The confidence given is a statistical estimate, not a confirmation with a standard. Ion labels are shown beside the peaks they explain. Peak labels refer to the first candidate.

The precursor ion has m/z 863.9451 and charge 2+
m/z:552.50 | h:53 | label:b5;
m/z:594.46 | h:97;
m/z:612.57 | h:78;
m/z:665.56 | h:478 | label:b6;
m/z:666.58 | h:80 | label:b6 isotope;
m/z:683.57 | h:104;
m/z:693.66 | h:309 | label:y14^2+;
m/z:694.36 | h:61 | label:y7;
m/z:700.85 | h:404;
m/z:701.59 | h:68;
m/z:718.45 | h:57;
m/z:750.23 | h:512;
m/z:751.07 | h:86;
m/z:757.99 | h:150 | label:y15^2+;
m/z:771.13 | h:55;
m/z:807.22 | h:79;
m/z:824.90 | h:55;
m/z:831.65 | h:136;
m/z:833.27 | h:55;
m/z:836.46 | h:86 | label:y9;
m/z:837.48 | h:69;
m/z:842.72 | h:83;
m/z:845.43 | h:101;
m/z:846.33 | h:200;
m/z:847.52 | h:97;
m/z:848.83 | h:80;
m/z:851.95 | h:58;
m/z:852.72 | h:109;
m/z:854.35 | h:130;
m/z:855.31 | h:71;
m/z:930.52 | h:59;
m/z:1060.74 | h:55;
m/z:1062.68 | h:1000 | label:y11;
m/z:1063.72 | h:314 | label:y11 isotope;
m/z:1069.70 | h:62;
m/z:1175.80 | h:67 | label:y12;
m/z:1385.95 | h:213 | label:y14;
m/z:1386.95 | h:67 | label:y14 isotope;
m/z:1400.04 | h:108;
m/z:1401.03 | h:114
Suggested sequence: LVEPLIPEAAGSSDSNK - 90%
Mods: none
Molecular formula: C74H123N19O28
Calculated mass: 1725.8785 Da
Precursor mass error: -1.6 ppm
Explained intensity: 47%
Bond coverage: 6 of 16

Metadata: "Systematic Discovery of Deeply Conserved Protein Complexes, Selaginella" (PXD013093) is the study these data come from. Species of origin: Selaginella moellendorffii. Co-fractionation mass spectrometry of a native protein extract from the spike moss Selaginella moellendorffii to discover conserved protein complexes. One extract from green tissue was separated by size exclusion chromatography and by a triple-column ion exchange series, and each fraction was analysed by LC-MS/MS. Recorded for this sample: run type: fraction series; material: green tissue; extract: native protein extract, size exclusion chromatography; fraction: SEC fraction 12. enzyme=trypsin. Acquisition was done on Orbitrap Fusion Lumos. Low-resolution MS/MS; allow 0.5 m/z on fragment masses.